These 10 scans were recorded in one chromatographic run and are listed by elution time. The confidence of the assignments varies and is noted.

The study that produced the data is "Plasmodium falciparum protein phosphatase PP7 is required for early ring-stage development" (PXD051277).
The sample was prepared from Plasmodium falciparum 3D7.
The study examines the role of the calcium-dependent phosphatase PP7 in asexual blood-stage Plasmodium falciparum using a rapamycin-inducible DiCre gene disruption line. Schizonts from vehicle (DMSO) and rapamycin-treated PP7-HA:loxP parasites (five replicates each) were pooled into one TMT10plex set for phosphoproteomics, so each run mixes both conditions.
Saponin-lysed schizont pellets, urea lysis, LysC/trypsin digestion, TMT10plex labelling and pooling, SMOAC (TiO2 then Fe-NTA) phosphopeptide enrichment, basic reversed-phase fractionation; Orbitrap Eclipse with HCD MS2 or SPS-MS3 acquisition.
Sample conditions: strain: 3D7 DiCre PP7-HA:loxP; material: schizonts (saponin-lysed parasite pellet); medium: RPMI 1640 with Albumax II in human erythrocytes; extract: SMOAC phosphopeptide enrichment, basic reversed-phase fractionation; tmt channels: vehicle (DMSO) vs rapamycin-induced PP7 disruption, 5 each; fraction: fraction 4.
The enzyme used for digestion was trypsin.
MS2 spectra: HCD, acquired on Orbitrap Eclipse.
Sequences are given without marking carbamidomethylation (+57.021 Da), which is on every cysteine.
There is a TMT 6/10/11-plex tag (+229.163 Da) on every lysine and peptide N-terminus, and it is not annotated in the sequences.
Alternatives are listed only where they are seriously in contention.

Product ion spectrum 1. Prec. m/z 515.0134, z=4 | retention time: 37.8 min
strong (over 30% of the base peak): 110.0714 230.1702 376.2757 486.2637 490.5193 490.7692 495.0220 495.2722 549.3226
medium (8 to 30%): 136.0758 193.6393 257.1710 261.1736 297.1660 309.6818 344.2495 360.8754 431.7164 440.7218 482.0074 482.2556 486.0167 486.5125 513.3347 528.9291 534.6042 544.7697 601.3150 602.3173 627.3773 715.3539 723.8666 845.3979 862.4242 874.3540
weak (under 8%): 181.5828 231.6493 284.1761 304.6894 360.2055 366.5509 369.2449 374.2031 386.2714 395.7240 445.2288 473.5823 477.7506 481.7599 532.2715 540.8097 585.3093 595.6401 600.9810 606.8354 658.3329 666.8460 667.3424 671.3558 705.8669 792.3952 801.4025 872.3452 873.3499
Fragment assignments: {"490.5193": "precursor-H3PO4^4", "490.7692": "precursor-H3PO4^4 13C", "376.2757": "y1", "230.1702": "tag ion", "110.0714": "immonium H", "549.3226": "y7^2", "309.6818": "b3-H3PO4^2", "431.7164": "b5-H3PO4^2", "193.6393": "b1^2", "513.3347": "y2", "257.1710": "y2^2", "862.4242": "b5-H3PO4", "136.0758": "immonium Y", "723.8666": "b10-H3PO4^2", "627.3773": "y3", "374.2031": "b4-H3PO4^2", "366.5509": "y7^3", "705.8669": "y10-H3PO4^2", "667.3424": "b9-H3PO4^2 13C", "606.8354": "y8^2", "666.8460": "b9-H3PO4^2", "540.8097": "y7-NH3^2", "671.3558": "y9^2", "792.3952": "b11-H3PO4^2", "386.2714": "b1"}
Assignment: RYS(ph)EDSRINNHK
Confidence in the match: very high
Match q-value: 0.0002
Species: Plasmodium falciparum
Measured neutral mass: 2056.024 Da

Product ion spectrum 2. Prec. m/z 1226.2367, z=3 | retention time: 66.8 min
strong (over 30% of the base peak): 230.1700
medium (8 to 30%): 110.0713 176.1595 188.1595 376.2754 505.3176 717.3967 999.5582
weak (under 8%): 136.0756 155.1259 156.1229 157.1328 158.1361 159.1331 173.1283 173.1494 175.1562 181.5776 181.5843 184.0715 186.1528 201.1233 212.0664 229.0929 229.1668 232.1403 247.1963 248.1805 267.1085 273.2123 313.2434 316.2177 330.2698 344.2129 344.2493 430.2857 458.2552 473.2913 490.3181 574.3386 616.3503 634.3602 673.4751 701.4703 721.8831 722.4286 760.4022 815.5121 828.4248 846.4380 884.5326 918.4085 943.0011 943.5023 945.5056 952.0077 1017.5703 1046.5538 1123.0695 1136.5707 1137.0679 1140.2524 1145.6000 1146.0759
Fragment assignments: {"230.1700": "tag ion", "376.2754": "y1", "505.3176": "y2", "717.3967": "y4-CH4SO", "999.5582": "b5-H2O", "344.2129": "b1", "846.4380": "y5-CH4SO", "815.5121": "b3", "1017.5703": "b5", "634.3602": "y3", "945.5056": "y6-CH4SO", "701.4703": "b2", "316.2177": "a1", "952.0077": "b11-H3PO4^2", "884.5326": "b4-H2O", "673.4751": "a2", "616.3503": "y3-H2O", "722.4286": "b7-H3PO4^2"}
Assignment: NKNSDKS(ph)ETNDEEEVT(ph)VEM(ox)EEK
Confidence in the match: low
Lower-ranked matches: NKNS(ph)DKSETNDEEEVT(ph)VEM(ox)EEK, very low; NKNSDKSET(ph)NDEEEVT(ph)VEM(ox)EEK, very low
Positional isomers that this scan does not fully resolve.
Species: Plasmodium falciparum
Measured neutral mass: 3675.688 Da

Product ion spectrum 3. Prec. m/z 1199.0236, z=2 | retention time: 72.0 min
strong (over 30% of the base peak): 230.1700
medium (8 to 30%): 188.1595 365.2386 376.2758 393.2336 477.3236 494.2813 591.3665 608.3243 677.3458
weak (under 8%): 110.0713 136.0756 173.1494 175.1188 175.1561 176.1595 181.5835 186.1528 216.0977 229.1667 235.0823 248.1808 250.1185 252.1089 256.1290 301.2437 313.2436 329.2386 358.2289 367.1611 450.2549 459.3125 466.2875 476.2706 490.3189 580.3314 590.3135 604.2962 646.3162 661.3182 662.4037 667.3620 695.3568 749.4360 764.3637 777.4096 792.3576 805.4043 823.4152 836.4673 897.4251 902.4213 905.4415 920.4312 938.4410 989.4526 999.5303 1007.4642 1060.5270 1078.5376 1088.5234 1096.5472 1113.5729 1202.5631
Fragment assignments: {"230.1700": "tag ion", "393.2336": "b1", "376.2758": "y1", "365.2386": "a1", "608.3243": "b3", "477.3236": "y2", "494.2813": "b2", "591.3665": "y3", "677.3458": "b4-H3PO4", "920.4312": "b6-H3PO4", "662.4037": "y4", "836.4673": "y6", "749.4360": "y5", "136.0756": "immonium Y", "466.2875": "a2", "580.3314": "a3", "999.5303": "y7", "805.4043": "b5-H3PO4", "1113.5729": "y8", "590.3135": "b3-H2O", "476.2706": "b2-H2O", "459.3125": "y2-H2O", "1096.5472": "y8-NH3"}
Assignment: YTNS(ph)QDS(ph)VNYSSANTK
Confidence in the match: low
Lower-ranked matches: YTNSQDS(ph)VNY(ph)SSANTK, very low
Positional isomers that this scan does not fully resolve.
Species: Plasmodium falciparum
Measured neutral mass: 2396.033 Da

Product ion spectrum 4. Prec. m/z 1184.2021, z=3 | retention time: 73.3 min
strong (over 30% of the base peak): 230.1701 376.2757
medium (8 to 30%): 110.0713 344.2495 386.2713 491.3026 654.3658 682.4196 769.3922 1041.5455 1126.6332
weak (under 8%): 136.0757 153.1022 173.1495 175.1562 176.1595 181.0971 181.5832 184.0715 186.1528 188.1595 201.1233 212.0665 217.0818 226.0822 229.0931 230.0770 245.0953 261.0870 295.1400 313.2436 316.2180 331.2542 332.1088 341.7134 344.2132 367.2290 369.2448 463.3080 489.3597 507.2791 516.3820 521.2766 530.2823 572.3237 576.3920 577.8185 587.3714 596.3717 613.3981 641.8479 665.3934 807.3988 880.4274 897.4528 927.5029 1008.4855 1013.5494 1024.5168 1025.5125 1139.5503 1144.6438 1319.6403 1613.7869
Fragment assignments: {"230.1701": "tag ion", "376.2757": "y1", "654.3658": "y3", "491.3026": "y2", "769.3922": "y4", "386.2713": "b1", "682.4196": "b4-H3PO4", "1041.5455": "b7-H3PO4", "521.2766": "b7-H3PO4^2", "245.0953": "PM(ox) internal", "596.3717": "b3-NH3", "613.3981": "b3", "897.4528": "y5", "229.0931": "NN internal", "1319.6403": "y9-CH4SO", "880.4274": "y5-NH3", "927.5029": "b6-H3PO4", "807.3988": "b12-H3PO4^2", "1139.5503": "y7", "1025.5125": "y6", "1008.4855": "y6-NH3", "136.0757": "immonium Y", "332.1088": "SED internal", "641.8479": "b9-H3PO4^2", "577.8185": "b8-H3PO4^2", "1613.7869": "b12-H3PO4", "217.0818": "SE internal", "341.7134": "b4-H3PO4^2", "230.0770": "ND internal"}
Assignment: RINS(ph)MNNLQSEDLNNDPM(ox)NQQDYDK
Confidence in the match: very high
Species: Plasmodium falciparum
Measured neutral mass: 3549.584 Da

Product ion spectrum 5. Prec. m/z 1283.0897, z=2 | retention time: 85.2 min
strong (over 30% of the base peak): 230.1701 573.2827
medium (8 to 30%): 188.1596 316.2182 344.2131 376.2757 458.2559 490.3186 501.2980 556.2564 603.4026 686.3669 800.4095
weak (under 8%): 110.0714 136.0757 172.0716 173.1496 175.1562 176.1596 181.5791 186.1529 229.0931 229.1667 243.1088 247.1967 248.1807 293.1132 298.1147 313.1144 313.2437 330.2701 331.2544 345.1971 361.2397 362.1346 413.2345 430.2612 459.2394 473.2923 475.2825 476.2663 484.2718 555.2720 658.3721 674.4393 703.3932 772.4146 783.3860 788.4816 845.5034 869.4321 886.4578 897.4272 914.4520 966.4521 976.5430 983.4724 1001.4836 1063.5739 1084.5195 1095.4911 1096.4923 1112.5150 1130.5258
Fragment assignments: {"230.1701": "tag ion", "573.2827": "b3", "490.3186": "y2", "376.2757": "y1", "344.2131": "b1", "458.2559": "b2", "800.4095": "b5", "686.3669": "b4", "556.2564": "b3-NH3", "603.4026": "y3", "316.2182": "a1", "914.4520": "b6", "430.2612": "a2", "674.4393": "y4", "845.5034": "y6", "136.0757": "immonium Y", "473.2923": "y2-NH3", "983.4724": "b7-H2O", "1112.5150": "b8-H2O", "555.2720": "b3-H2O", "897.4272": "b6-NH3", "658.3721": "a4", "243.1088": "GNA internal", "1063.5739": "y8", "772.4146": "a5", "788.4816": "y5", "229.0931": "NN internal", "1130.5258": "b8", "976.5430": "y7", "172.0716": "GN internal", "886.4578": "a6", "783.3860": "b5-NH3", "1001.4836": "b7"}
Assignment: NNDINNSEY(ph)ESMGNAINK
Confidence in the match: high
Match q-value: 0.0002
Species: Plasmodium falciparum
Measured neutral mass: 2564.165 Da

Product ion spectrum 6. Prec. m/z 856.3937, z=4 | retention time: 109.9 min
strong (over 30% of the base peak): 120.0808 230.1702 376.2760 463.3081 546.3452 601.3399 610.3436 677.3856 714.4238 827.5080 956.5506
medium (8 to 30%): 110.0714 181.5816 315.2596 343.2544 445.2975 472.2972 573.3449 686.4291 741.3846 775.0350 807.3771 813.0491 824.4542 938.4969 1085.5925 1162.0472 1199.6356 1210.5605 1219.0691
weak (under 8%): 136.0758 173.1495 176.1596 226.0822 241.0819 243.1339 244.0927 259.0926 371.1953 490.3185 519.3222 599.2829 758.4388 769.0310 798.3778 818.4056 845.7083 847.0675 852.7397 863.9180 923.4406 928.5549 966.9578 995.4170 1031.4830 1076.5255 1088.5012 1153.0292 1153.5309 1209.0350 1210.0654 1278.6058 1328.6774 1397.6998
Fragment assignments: {"714.4238": "b4", "601.3399": "b3", "546.3452": "y3-CH4SO", "230.1702": "tag ion", "463.3081": "y2", "827.5080": "b5", "376.2760": "y1", "677.3856": "y4-CH4SO", "120.0808": "immonium F", "610.3436": "y3", "956.5506": "b6", "472.2972": "b2", "1085.5925": "b7", "110.0714": "immonium H", "1219.0691": "b19-H3PO4^2", "686.4291": "a4", "573.3449": "a3", "343.2544": "b1", "1162.0472": "b18-H3PO4^2", "741.3846": "y4", "938.4969": "y6-CH4SO", "1199.6356": "b8", "315.2596": "a1", "824.4542": "y5-CH4SO", "445.2975": "y2-H2O", "1153.5309": "b17^2", "259.0926": "EE internal", "1328.6774": "b9", "845.7083": "b19^3", "241.0819": "EE-H2O internal", "1397.6998": "b10-H3PO4", "371.1953": "y4^2", "244.0927": "EN internal", "226.0822": "EN-H2O internal", "928.5549": "a6", "243.1339": "EI internal", "818.4056": "b12-H3PO4^2"}
Assignment: LEEIIEENES(ph)HTERTEGDNFMM(ox)SK
Confidence in the match: low
Lower-ranked matches: LEEIIEENESHT(ph)ERTEGDNFMM(ox)SK, very low; LEEIIEENESHTERT(ph)EGDNFMM(ox)SK, very low
Positional isomers that this scan does not fully resolve.
Species: Plasmodium falciparum
Measured neutral mass: 3421.546 Da

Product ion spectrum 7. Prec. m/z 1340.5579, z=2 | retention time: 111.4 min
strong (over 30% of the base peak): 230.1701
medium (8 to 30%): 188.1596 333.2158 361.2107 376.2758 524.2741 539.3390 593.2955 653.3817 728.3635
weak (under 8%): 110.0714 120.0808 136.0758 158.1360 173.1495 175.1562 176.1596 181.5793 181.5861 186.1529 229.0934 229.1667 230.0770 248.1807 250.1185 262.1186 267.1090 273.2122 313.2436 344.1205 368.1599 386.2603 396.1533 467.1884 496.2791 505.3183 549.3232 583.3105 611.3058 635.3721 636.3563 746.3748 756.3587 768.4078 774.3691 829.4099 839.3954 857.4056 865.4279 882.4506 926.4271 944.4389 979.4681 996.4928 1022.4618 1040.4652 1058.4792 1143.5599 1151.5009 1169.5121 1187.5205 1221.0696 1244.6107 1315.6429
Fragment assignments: {"230.1701": "tag ion", "361.2107": "b1", "376.2758": "y1", "333.2158": "a1", "593.2955": "b3-H2O", "653.3817": "y3", "524.2741": "b2", "539.3390": "y2", "496.2791": "a2", "756.3587": "b4-H2O", "136.0758": "immonium Y", "611.3058": "b3", "768.4078": "y4", "882.4506": "y5", "746.3748": "a4", "120.0808": "immonium F", "996.4928": "y6", "583.3105": "a3", "1143.5599": "y7", "857.4056": "b5-H3PO4", "774.3691": "b4", "636.3563": "y3-NH3", "979.4681": "y6-NH3", "229.0934": "NN internal", "1058.4792": "b7-H3PO4", "944.4389": "b6-H3PO4", "344.1205": "NND internal", "230.0770": "ND internal", "1187.5205": "b8-H3PO4", "865.4279": "y5-NH3", "635.3721": "y3-H2O", "262.1186": "FN internal"}
Assignment: MYSYT(ph)SNEAT(ph)FNNDNYK
Confidence in the match: low
Lower-ranked matches: MYSYTS(ph)NEAT(ph)FNNDNYK, very low; MYSYT(ph)S(ph)NEATFNNDNYK, very low
Positional isomers that this scan does not fully resolve.
Species: Plasmodium falciparum
Measured neutral mass: 2679.101 Da

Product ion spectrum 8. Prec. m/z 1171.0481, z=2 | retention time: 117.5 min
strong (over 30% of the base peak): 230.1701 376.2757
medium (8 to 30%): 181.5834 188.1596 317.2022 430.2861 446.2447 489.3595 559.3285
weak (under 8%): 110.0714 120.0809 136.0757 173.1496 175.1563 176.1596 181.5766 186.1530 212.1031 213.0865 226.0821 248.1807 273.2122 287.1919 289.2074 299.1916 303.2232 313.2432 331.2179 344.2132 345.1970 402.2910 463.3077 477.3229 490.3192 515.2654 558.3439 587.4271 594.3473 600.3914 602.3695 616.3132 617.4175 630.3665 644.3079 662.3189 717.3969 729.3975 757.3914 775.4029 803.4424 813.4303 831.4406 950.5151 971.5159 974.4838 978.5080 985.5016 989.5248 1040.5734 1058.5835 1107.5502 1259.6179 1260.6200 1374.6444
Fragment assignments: {"230.1701": "tag ion", "376.2757": "y1", "446.2447": "b2", "644.3079": "b4-H2O", "136.0757": "immonium Y", "463.3077": "y2", "515.2654": "b3-H2O", "331.2179": "b1", "985.5016": "b7-H2O", "662.3189": "b4", "757.3914": "b5-H2O", "594.3473": "y3", "775.4029": "b5", "303.2232": "a1"}
Assignment: TDSEILDGLDY(ph)SEMSK
Confidence in the match: low
Lower-ranked matches: TDSEILDGLDYS(ph)EMSK, very low; TDS(ph)EILDGLDYSEMSK, very low
Positional isomers that this scan does not fully resolve.
Species: Plasmodium falciparum
Measured neutral mass: 2340.082 Da

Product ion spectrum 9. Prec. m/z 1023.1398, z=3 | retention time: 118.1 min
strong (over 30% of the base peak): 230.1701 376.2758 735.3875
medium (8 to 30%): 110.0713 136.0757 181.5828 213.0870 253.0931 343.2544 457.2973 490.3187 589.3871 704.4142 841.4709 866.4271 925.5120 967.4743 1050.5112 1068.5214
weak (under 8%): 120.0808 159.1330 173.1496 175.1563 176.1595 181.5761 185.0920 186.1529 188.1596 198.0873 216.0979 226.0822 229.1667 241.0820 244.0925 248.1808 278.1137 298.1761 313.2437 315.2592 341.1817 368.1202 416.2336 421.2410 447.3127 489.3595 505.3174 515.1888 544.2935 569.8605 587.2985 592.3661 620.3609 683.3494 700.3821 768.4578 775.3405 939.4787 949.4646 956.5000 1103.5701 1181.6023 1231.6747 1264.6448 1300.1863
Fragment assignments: {"230.1701": "tag ion", "376.2758": "y1", "735.3875": "b4", "110.0713": "immonium H", "704.4142": "y4", "589.3871": "y3", "490.3187": "y2", "967.4743": "b6", "866.4271": "b5", "136.0757": "immonium Y", "457.2973": "b2", "343.2544": "b1", "253.0931": "DH internal", "1068.5214": "b7", "841.4709": "y5", "1050.5112": "b7-H2O", "620.3609": "b3", "315.2592": "a1", "120.0808": "immonium F", "956.5000": "y6", "949.4646": "b6-H2O", "216.0979": "TN internal", "368.1202": "DHD internal", "592.3661": "a3", "1103.5701": "y7", "244.0925": "NE internal", "515.1888": "FDHD internal", "278.1137": "NY internal", "226.0822": "NE-H2O internal", "421.2410": "y5^2", "939.4787": "y6-NH3", "198.0873": "TN-H2O internal", "1264.6448": "b9-H3PO4", "1181.6023": "b8"}
Assignment: LNYDMTTIT(ph)EETNEFDHDVNK
Confidence in the match: low
Lower-ranked matches: LNYDMTTITEET(ph)NEFDHDVNK, low
Positional isomers that this scan does not fully resolve.
Species: Plasmodium falciparum
Measured neutral mass: 3066.398 Da

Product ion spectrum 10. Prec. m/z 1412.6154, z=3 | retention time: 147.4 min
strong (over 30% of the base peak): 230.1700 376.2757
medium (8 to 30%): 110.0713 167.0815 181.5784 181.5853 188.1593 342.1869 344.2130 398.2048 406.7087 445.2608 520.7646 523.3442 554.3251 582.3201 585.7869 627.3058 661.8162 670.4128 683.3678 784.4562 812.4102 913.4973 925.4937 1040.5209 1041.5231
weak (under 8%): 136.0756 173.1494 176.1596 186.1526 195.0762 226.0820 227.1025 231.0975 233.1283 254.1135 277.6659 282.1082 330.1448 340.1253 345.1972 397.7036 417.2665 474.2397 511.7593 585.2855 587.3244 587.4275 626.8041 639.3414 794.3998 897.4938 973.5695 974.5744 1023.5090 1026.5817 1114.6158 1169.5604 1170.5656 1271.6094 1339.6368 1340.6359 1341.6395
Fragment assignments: {"230.1700": "tag ion", "376.2757": "y1", "582.3201": "b3", "344.2130": "b1", "523.3442": "y2", "812.4102": "b5", "445.2608": "b2", "1041.5231": "b7 13C", "520.7646": "b7^2", "1040.5209": "b7", "406.7087": "b5^2", "670.4128": "y3", "784.4562": "y4", "683.3678": "b4", "554.3251": "a3", "925.4937": "b6", "110.0713": "immonium H", "913.4973": "y5", "585.7869": "b8^2 13C", "342.1869": "b4^2", "417.2665": "a2", "511.7593": "b7-H2O^2", "136.0756": "immonium Y", "794.3998": "b5-H2O", "585.2855": "b8^2", "1341.6395": "b10-H3PO4 13C2", "1340.6359": "b10-H3PO4 13C", "897.4938": "a6", "1026.5817": "y6", "1169.5604": "b8", "397.7036": "b5-H2O^2", "626.8041": "b9-H3PO4^2", "1339.6368": "b10-H3PO4", "231.0975": "TE internal"}
Assignment: NTHTELDET(ph)SIQNNLDS(ph)PYDDDSESLENFFK
Confidence in the match: low
Lower-ranked matches: NTHTELDETS(ph)IQNNLDS(ph)PYDDDSESLENFFK, very low; NTHTELDET(ph)SIQNNLDSPYDDDS(ph)ESLENFFK, very low; NTHTELDETSIQNNLDS(ph)PYDDDS(ph)ESLENFFK, very low
Positional isomers that this scan does not fully resolve.
Measured neutral mass: 4234.824 Da